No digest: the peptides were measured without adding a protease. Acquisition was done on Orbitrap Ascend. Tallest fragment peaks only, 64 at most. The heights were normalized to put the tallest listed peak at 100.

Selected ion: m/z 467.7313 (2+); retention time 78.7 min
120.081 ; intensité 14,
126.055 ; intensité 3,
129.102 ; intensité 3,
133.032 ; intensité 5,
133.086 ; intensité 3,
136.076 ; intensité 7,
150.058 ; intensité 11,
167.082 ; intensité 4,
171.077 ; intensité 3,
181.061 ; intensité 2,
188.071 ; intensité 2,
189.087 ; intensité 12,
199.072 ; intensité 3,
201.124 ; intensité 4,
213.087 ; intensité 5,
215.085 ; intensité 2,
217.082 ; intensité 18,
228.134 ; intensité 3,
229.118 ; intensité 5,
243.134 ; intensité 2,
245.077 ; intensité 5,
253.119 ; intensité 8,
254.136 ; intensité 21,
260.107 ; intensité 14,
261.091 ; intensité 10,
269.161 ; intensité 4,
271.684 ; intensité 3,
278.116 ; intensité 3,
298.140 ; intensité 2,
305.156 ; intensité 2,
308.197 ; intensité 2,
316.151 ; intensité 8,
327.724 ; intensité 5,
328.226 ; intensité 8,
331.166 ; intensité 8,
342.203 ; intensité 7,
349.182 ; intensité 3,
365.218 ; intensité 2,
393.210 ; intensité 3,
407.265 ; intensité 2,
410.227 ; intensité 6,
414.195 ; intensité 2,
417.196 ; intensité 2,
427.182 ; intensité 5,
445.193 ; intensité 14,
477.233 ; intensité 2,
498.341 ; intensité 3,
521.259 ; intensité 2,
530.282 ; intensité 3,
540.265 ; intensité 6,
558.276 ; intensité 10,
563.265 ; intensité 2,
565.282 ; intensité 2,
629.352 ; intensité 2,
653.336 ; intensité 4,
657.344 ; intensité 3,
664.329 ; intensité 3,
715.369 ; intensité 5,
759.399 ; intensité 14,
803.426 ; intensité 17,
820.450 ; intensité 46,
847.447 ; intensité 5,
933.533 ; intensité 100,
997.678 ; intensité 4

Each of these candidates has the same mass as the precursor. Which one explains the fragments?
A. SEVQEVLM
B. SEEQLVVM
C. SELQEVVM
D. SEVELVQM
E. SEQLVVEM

D (SEVELVQM).

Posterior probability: 99%
Ions assigned:
ion	m/z
b2	217.082
b4	445.193
y2-H2O	260.107
a2	189.087
y1	150.058
y2-NH3	261.091
b5	558.276
b3	316.151
int(VEL)	342.203
b5-H2O	540.265
b4-H2O	427.182
b2-H2O	199.072
a5	530.282
y2	278.116
b6	657.344
a4	417.196
b3-H2O	298.140
a6	629.352